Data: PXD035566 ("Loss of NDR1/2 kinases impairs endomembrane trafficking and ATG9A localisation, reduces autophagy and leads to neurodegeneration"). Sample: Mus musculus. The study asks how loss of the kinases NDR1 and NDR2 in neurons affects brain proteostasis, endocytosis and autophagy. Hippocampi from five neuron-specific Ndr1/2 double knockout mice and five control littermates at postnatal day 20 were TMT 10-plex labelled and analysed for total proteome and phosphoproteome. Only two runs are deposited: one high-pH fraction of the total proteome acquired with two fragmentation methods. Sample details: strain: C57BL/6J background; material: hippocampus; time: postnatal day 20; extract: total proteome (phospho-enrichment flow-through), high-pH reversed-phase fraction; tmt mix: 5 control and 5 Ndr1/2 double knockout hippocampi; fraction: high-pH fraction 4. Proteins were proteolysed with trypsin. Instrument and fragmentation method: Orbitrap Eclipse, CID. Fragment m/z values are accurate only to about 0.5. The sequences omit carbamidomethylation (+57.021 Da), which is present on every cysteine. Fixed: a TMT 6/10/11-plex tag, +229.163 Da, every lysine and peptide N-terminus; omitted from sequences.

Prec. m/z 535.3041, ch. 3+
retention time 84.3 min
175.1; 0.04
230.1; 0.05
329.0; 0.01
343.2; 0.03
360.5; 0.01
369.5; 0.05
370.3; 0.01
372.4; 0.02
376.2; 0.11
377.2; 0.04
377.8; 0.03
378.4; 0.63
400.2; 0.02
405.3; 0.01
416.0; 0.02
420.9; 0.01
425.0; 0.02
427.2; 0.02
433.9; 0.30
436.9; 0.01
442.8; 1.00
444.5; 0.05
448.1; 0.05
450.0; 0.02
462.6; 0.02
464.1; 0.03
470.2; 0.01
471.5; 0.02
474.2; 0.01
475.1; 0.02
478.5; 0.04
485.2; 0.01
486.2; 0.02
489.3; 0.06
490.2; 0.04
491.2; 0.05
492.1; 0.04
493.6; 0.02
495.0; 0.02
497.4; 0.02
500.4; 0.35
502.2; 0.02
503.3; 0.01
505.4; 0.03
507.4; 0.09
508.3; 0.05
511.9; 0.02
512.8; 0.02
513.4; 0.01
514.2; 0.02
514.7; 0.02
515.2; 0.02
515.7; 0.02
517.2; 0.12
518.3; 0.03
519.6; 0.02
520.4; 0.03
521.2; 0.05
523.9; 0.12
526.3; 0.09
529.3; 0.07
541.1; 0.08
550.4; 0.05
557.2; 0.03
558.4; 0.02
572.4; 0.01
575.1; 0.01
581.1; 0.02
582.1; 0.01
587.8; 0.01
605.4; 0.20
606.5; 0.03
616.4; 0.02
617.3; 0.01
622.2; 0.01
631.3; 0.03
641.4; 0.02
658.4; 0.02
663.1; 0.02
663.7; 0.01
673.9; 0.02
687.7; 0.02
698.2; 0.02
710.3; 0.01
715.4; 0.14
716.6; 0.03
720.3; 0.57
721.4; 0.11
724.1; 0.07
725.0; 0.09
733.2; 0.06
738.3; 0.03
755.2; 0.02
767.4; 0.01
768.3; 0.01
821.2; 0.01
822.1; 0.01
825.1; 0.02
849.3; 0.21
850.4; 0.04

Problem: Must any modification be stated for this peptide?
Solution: The answer is no.

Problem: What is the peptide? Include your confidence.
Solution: IFDDEPTIIRR
Chance of being right: 0.99

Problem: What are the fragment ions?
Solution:
- 175.1: y_1
- 557.2: y_4
- 658.4: y_5
- 378.4: y_6^2
- 442.8: y_7^2
- 500.4: y_8^2
- 631.3: y_10^2
- 343.2: b_1
- 605.4: b_3
- 720.3: b_4
- 849.3: b_5
- 715.4: b_10^2
- 433.9: y_7-H2O^2
- 606.5: b_3 13C
- 721.4: b_4 13C
- 850.4: b_5 13C

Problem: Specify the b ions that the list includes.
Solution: b1, b3, b4, b5 and b10.